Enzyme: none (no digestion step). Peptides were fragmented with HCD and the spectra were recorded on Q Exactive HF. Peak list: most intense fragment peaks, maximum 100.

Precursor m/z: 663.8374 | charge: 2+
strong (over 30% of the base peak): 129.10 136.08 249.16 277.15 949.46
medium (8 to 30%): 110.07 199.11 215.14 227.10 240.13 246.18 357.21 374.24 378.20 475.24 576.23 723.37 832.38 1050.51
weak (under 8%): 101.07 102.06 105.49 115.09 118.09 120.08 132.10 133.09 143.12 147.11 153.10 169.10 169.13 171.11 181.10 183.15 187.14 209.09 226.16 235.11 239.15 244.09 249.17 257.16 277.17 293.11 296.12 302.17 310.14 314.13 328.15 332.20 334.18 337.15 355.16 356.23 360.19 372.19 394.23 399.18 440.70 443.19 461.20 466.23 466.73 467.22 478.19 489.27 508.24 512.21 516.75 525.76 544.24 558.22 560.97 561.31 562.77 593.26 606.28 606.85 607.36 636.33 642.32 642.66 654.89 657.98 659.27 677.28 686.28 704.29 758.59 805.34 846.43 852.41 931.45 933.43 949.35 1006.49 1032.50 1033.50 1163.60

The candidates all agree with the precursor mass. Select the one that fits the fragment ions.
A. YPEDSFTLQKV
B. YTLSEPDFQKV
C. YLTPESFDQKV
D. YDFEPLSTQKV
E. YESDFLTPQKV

Best fit: C

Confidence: near certain, 99%
Interpreted peaks: 249.16 = a(2), 277.15 = b(2), 136.08 = immonium Y, 949.46 = y(8), 475.24 = y(8)(2+), 378.20 = b(3), 1050.51 = y(9), 576.23 = internal PESFD, 723.37 = y(6), 374.24 = y(3), 227.10 = internal PE, 215.14 = internal LT, 246.18 = y(2), 199.11 = internal TP, 357.21 = y(3)-17, 120.08 = immonium F, 356.23 = y(3)-18, 489.27 = y(4), 852.41 = y(7), 525.76 = y(9)(2+), 101.07 = immonium Q, 704.29 = internal PESFDQ, 516.75 = y(9)-18(2+), 314.13 = internal PES, 102.06 = immonium E, 257.16 = internal QK, 181.10 = internal TP-18, 636.33 = y(5), 310.14 = internal TPE-18, 244.09 = internal DQ, 478.19 = internal SFDQ, 328.15 = internal TPE, 171.11 = internal TP-28, 1033.50 = y(9)-18 isotope, 466.23 = y(8)-18(2+), 1032.50 = y(9)-18, 360.19 = b(3)-18, 235.11 = internal SF, 931.45 = y(8)-18, 118.09 = y(1), 296.12 = internal PES-18, 461.20 = internal PESF, 372.19 = internal DQK, 187.14 = internal LT-28, 209.09 = internal PE-18, 466.73 = y(8)-17(2+), 1163.60 = y(10)